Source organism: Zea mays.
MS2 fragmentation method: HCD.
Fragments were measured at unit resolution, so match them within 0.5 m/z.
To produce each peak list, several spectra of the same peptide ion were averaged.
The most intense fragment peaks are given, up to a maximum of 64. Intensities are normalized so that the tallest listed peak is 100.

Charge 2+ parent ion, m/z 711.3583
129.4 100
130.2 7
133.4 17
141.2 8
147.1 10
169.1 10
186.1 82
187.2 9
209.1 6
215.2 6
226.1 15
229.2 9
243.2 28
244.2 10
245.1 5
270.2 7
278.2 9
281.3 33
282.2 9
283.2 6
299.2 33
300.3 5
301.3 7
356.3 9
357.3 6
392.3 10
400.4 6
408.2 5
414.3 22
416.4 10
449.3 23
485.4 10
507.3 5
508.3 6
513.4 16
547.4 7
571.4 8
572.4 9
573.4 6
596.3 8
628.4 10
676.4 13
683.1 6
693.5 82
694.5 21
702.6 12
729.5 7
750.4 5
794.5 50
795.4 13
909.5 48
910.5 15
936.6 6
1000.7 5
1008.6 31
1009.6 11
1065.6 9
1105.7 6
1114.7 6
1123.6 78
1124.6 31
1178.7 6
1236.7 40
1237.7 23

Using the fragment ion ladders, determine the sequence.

The precursor sits at m/z 711.3583 with charge 2+, so the neutral mass is 1420.702 Da.

Take water plus a proton (19.018) as the start and read the y series from the C-terminus:
y1 147.1: +128.1 = K/Q
y2 278.2: +131.1 = M
y3 392.3: +114.1 = N
y4 449.3: +57.0 = G
y5 596.3: +147.0 = F
y6 693.5: +97.2 = P
y7 794.5: +101.0 = T
y8 909.5: +115.0 = D
y9 1008.6: +99.1 = V
y10 1123.6: +115.0 = D
y11 1236.7: +113.1 = L/I
Gap between the last y ion and the whole peptide (MH+): 185.0 = a gap that could be A + N, or G + K/Q

Stepping through the b ions from the N-terminus, beginning from a proton (1.007):
b2 186.1: +185.1 = a gap that could be A + N, or G + K/Q
b3 299.2: +113.1 = L/I
b4 414.3: +115.1 = D
b5 513.4: +99.1 = V
b6 628.4: +115.0 = D
b7 729.5: +101.1 = T

Reading, N- to C-terminus: [gap 185.1]LDVDTPFGNM(K/Q) (unresolved stretches are given as masses). L stands for leucine or isoleucine, which have the same mass.

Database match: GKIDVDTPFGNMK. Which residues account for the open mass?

Gap 185.1 -> GK (185.116)
Peptide mass: 1420.702 Da (calculated).

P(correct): 0.99
Fragment ions: 147.1: y1; 169.1: b2-NH3; 186.1: b2; 278.2: y2; 281.3: b3-H2O; 299.2: b3; 392.3: y3; 414.3: b4; 449.3: y4; 485.4: a5; 513.4: b5; 596.3: y5; 628.4: b6; 676.4: y6-NH3; 683.1: y12^2; 693.5: y6; 694.5: y6+i; 702.6: precursor-H2O^2; 729.5: b7; 794.5: y7; 795.4: y7+i; 909.5: y8; 910.5: y8+i; 1008.6: y9; 1009.6: y9+i; 1105.7: y10-H2O; 1123.6: y10; 1124.6: y10+i; 1236.7: y11; 1237.7: y11+i